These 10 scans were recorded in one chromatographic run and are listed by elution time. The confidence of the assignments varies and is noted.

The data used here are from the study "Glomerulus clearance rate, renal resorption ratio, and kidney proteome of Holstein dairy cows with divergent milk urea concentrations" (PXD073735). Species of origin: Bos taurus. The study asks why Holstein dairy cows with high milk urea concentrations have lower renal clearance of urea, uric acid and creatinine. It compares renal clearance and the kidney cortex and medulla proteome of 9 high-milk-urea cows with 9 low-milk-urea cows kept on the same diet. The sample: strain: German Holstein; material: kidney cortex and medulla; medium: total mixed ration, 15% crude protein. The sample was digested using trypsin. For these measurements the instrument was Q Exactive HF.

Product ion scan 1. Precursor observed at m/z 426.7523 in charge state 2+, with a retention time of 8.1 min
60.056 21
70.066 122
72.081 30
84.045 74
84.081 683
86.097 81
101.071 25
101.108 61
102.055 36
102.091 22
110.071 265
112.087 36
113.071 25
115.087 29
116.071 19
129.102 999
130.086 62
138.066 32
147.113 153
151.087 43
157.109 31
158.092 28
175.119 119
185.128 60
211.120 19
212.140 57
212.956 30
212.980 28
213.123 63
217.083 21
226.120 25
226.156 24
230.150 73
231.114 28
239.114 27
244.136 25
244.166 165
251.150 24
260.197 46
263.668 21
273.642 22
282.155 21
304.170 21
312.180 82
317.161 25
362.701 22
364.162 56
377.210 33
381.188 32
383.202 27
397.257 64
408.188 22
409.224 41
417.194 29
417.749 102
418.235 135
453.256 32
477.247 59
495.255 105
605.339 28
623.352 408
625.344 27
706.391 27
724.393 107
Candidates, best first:
1. KTPEHLK, 99%
Fragment ions: Imm-P at 70.066; Imm-E-H2O at 84.045; Imm-K-NH3 at 84.081; Imm-L/I at 86.097; a1 at 101.108; Imm-E at 102.055; Imm-H at 110.071; y1-H2O at 129.102; y1-NH3 at 130.086; y1 at 147.113; b2-H2O at 212.140; b2-NH3 at 213.123; b2 at 230.150; y2 at 260.197; y5(2+) at 312.180; y6(2+) at 362.701; int PEH at 364.162; y3 at 397.257; p-H2O(2+) at 417.749; p-NH3(2+) at 418.235; int PEHL at 477.247; y5-H2O at 605.339; y5 at 623.352; b6 at 706.391; y6 at 724.393

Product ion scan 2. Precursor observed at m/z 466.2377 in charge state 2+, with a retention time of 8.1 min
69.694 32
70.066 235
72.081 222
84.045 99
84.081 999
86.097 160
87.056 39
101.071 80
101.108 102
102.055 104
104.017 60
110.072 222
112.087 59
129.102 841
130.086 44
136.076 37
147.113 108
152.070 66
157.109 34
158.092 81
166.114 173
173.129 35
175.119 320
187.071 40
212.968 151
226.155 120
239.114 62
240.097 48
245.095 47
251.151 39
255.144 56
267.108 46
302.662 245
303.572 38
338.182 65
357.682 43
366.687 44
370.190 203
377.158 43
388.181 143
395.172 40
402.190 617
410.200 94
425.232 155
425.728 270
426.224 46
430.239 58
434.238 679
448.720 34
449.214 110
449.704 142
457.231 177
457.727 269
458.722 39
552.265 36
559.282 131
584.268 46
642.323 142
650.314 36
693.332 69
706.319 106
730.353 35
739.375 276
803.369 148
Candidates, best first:
1. KPM(+15.99)ESAPR, 99%
Fragment ions: Imm-P at 70.066; Imm-E-H2O at 84.045; Imm-K-NH3 at 84.081; a1 at 101.108; Imm-E at 102.055; Imm-R-NH3 at 112.087; y1-H2O at 157.109; y1-NH3 at 158.092; y1 at 175.119; b2 at 226.155; y2-NH3 at 255.144; y7-CH4SO(2+) at 370.190; y7(2+) at 402.190; y4 at 430.239; p-CH4SO(2+) at 434.238; p-H2O(2+) at 457.231; p-NH3(2+) at 457.727; y5 at 559.282; y6-CH4SO at 642.323; y6 at 706.319; y7-CH4SO at 739.375; y7 at 803.369

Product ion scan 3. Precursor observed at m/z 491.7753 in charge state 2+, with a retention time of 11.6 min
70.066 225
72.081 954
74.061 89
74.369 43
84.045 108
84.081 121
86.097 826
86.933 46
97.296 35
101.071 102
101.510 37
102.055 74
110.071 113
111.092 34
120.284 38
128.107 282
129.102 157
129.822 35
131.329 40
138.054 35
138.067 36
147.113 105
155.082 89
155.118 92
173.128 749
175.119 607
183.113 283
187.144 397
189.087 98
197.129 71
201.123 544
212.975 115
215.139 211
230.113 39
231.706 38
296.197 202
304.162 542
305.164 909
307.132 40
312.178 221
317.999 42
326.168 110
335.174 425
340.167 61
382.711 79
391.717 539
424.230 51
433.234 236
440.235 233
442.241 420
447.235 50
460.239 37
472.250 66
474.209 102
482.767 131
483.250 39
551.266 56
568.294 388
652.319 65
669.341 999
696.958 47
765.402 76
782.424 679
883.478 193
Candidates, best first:
1. VTLTQQHR, 99%
Fragment ions: Imm-V at 72.081; Imm-T at 74.061; Imm-Q-NH3 at 84.045; Imm-L/I at 86.097; Imm-Q at 101.071; Imm-H at 110.071; a2 at 173.128; y1 at 175.119; b2-H2O at 183.113; int TL-CO at 187.144; int TL-H2O at 197.129; b2 at 201.123; int TL at 215.139; int TQ at 230.113; b3-H2O at 296.197; y2 at 312.178; y5-H2O(2+) at 326.168; y5(2+) at 335.174; y6-H2O(2+) at 382.711; y6(2+) at 391.717; y7-H2O(2+) at 433.234; y3 at 440.235; y7(2+) at 442.241; p-H2O(2+) at 482.767; y4-NH3 at 551.266; y4 at 568.294; y5-NH3 at 652.319; y5 at 669.341; y6-NH3 at 765.402; y6 at 782.424; y7 at 883.478

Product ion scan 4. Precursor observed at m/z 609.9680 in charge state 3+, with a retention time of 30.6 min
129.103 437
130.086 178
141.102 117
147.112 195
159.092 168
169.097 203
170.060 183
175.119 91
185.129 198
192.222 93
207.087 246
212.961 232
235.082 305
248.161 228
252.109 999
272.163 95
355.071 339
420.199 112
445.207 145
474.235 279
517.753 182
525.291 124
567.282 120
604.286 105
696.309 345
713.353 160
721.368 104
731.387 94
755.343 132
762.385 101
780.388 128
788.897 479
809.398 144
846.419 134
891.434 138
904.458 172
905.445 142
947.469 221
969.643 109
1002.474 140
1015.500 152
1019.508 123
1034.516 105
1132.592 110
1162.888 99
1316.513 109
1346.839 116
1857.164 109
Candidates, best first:
1. HNPAFELQEQKEETK, 99%
Fragment ions: y1-H2O at 129.103; y1-NH3 at 130.086; int PA-CO at 141.102; y1 at 147.112; int PA at 169.097; b2-NH3 at 235.082; y2 at 248.161; b2 at 252.109; b4 at 420.199; int PAFE at 445.207; p-NH3(3+) at 604.286; b6 at 696.309; y6 at 762.385; y13-NH3(2+) at 780.388; y13(2+) at 788.897; b7 at 809.398; y7 at 891.434; y8-NH3 at 1002.474; y8 at 1019.508; y9 at 1132.592

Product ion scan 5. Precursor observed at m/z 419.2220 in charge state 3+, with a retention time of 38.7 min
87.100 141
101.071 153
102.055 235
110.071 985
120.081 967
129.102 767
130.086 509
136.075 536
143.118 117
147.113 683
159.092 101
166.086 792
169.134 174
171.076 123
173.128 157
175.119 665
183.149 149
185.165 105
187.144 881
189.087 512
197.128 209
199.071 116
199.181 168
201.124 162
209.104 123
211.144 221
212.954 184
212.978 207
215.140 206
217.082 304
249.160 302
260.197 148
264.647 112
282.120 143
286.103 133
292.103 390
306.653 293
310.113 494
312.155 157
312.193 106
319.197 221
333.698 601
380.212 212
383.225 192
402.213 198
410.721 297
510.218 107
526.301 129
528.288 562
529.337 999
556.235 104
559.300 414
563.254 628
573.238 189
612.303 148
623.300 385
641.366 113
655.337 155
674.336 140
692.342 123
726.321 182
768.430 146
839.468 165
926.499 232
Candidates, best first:
1. ISESALEHELK, 99%
Fragment ions: Imm-E at 102.055; Imm-H at 110.071; y1-H2O at 129.102; y1-NH3 at 130.086; y1 at 147.113; a2 at 173.128; b2 at 201.124; y2 at 260.197; b3-H2O at 312.155; y4 at 526.301; y5 at 655.337; y6 at 768.430; y7 at 839.468; y8 at 926.499

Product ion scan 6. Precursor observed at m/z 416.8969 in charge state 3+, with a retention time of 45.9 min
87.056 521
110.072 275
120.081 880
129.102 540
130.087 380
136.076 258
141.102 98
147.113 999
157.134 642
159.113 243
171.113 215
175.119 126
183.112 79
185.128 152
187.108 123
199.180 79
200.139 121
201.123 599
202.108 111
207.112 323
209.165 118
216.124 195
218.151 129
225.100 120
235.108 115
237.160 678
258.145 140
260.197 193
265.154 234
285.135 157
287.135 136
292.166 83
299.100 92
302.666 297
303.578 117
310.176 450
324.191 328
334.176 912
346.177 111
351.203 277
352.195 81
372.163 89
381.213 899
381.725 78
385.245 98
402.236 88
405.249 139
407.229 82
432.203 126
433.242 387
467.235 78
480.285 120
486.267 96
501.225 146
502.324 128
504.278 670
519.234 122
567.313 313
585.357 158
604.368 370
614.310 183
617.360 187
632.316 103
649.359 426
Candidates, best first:
1. FFHSLLATNAK, 99%
Fragment ions: Imm-N at 87.056; Imm-H at 110.072; Imm-F at 120.081; y1-H2O at 129.102; y1-NH3 at 130.087; y1 at 147.113; y2-H2O at 200.139; y2-NH3 at 201.123; y2 at 218.151; int ATN at 287.135; int SLLA at 385.245; b3 at 432.203; y4 at 433.242; y5-H2O at 486.267; b4-H2O at 501.225; y5 at 504.278; b4 at 519.234; b5-H2O at 614.310; y6 at 617.360; b5 at 632.316

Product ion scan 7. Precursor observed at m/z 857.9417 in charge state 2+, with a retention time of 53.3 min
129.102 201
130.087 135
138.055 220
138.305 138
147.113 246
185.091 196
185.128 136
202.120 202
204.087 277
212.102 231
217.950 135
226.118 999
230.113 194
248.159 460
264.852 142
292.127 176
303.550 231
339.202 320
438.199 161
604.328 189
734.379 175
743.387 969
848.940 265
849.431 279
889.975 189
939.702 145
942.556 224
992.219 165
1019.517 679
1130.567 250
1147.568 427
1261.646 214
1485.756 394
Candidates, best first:
1. QTPQIQGNMINLETK, 90%
Fragment ions: y1-H2O at 129.102; y1-NH3 at 130.087; y1 at 147.113; a2 at 202.120; b2-H2O at 212.102; int PQ at 226.118; b2 at 230.113; y2 at 248.159; int PQI at 339.202; b4-NH3 at 438.199; y5 at 604.328; y13-H2O(2+) at 734.379; y13(2+) at 743.387; p-H2O(2+) at 848.940; p-NH3(2+) at 849.431; y9 at 1019.517; y10 at 1147.568; y13 at 1485.756

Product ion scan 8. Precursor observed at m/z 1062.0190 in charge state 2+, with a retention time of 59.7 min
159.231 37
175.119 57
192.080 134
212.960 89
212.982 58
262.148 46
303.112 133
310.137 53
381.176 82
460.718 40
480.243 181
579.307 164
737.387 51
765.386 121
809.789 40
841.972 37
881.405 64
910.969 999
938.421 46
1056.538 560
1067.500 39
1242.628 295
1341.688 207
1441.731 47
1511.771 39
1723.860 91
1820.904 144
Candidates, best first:
1. C(+71.04)QPPDAVVWPQNVEQVSR, 90%
Fragment ions: y1 at 175.119; y2 at 262.148; b2 at 303.112; int PPD at 310.137; int PPDA at 381.176; int PPDAV at 480.243; int PPDAVV at 579.307; b8 at 881.405; y16(2+) at 910.969; y9 at 1056.538; b9 at 1067.500; y10 at 1242.628; y11 at 1341.688; y13 at 1511.771; y15 at 1723.860; y16 at 1820.904

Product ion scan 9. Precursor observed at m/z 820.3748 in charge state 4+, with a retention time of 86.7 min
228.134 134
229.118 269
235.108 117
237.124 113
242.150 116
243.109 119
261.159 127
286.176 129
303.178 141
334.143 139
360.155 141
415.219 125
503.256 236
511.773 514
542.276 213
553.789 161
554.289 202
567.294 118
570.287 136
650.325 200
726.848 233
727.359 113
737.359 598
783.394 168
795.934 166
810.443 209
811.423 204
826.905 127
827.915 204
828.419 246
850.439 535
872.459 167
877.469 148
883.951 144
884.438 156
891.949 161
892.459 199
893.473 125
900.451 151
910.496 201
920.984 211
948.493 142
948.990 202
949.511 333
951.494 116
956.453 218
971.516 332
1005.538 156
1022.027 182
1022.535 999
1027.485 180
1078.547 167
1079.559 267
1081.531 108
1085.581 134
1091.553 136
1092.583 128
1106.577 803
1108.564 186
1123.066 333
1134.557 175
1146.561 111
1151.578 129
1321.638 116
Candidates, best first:
1. LMDFAIEAGDEEGTFSLDWEPDSAHVQLR, 90%
Fragment ions: b3 at 360.155; y9-NH3(2+) at 503.256; y9(2+) at 511.773; y10-H2O(2+) at 567.294; y12(2+) at 726.848; y13(2+) at 783.394; y14(2+) at 826.905; y15(2+) at 900.451; y9 at 1022.535; y10-NH3 at 1134.557; y10 at 1151.578
Probably mixed in: LGDGAGVLQVLLNQEVLSFAEQR/3 at m/z 819.44, with y2 at 303.178; b7 at 570.287; y5 at 650.325; y6 at 737.359; y7 at 850.439; b10 at 910.496; y8 at 949.511; y9 at 1078.547

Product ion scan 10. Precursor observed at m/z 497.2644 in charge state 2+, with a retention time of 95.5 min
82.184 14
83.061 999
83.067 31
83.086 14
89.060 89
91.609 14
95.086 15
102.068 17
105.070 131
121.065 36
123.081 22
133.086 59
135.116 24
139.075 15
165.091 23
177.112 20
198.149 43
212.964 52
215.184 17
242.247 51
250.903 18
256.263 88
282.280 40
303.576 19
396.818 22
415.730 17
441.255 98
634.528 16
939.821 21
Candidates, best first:
1. RNLGTYNR, 60%
Fragment ions: b4 at 441.255